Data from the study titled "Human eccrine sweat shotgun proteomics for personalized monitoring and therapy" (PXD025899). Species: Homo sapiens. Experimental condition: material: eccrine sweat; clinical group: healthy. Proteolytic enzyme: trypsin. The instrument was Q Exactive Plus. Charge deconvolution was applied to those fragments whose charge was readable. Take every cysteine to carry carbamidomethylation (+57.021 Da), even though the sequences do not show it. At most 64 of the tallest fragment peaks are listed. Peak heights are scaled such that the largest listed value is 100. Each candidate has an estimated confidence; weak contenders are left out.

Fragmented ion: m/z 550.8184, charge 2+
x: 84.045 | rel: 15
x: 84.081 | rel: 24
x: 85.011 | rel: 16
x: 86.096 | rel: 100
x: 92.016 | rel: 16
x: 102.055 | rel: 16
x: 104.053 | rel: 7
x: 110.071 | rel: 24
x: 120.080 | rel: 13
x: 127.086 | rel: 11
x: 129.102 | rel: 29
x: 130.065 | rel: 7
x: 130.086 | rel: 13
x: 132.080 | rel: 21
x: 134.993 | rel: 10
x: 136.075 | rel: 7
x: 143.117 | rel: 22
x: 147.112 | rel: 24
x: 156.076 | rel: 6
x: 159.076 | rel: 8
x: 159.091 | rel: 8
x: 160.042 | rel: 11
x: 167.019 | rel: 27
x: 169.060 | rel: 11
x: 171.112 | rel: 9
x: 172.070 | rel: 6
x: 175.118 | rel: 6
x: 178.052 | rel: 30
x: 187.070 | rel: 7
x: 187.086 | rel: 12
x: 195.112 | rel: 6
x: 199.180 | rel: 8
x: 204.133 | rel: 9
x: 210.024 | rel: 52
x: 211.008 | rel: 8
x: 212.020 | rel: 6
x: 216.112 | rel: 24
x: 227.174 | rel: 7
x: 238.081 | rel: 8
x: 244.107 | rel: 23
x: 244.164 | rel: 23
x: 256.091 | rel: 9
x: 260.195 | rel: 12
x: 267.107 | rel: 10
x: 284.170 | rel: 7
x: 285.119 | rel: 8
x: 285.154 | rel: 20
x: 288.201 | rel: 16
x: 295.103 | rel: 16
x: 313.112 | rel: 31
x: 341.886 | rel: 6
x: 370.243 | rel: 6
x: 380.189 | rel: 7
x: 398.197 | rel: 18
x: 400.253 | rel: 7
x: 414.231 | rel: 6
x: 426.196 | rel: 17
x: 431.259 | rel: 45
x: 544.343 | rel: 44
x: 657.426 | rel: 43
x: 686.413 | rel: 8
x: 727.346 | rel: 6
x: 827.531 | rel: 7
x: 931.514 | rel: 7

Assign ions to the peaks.
y1 at 147.112, y2 at 260.195, y4 at 431.259, y5 at 544.343, y6 at 657.426, y8 at 827.531, b2 at 187.070, y1-H2O at 129.102, y1-NH3 at 130.086, y4-NH3 at 414.231, b2-H2O at 169.060, b3-H2O at 256.091, b4-H2O at 313.112, b5-H2O at 426.196, a1 at 102.055, a2 at 159.076, internal LGN at 285.154, E-H2O immonium at 84.045, K-NH3 immonium at 84.081, L/I immonium at 86.096

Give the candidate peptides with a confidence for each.
EGSGLLLGNLK
Certainty: 0.99

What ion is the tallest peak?
m/z 86.096 is labelled L/I immonium, which refers to the immonium ion of leucine or isoleucine.